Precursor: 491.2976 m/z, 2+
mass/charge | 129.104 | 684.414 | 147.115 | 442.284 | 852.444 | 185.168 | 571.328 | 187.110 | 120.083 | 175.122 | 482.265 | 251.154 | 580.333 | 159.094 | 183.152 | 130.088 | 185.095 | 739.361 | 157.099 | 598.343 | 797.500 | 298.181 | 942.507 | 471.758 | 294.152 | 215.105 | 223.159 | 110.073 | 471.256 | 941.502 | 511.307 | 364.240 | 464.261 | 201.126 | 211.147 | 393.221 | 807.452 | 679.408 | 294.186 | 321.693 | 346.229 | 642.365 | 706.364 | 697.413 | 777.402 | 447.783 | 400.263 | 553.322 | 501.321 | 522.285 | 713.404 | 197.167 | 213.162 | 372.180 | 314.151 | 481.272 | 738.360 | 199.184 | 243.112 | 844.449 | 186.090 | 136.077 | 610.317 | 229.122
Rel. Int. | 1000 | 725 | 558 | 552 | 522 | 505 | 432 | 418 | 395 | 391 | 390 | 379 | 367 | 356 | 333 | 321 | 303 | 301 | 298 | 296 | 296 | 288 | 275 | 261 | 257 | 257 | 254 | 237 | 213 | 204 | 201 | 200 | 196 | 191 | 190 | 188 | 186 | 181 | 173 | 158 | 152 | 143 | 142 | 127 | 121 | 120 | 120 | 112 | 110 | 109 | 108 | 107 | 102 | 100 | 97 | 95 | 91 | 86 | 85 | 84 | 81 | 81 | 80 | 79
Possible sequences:
1. SPIIEPIGR: confident
Modifications: none
Elemental formula: C44H76N12O13
Monoisotopic mass: 980.5655 Da
Intensity explained: 22%
Bonds covered: 6 of 8
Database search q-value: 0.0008
Measured neutral mass: 980.581 Da
Stretches of unproven order: P6-G8
Peak assignments: y6+ 684.414, y4+ 442.284, y5+ 571.328, y1+ 175.122, b2+ 185.095, a2+ 157.099, y7+ 797.500, b3+ 298.181, y8++ 447.783, y5-H2O+ 553.322
Likely interfering peptide: HIIFSVANQAVM(ox)K [z=3] - y1+ 147.115, b2+ 251.154, y2+ 294.152, b3+ 364.240, y3+ 393.221, y4+ 464.261, b4+ 511.307, b5+ 598.343, b6+ 697.413, y6+ 706.364, y7+ 777.402

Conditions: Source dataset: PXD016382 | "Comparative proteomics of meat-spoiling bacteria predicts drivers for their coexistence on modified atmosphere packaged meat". Conditions of this sample: material: bacterial cells; medium: meat simulation medium; time: exponential growth phase. Proteolytic enzyme: trypsin. Instrument: Q Exactive HF-X; fragmentation: HCD.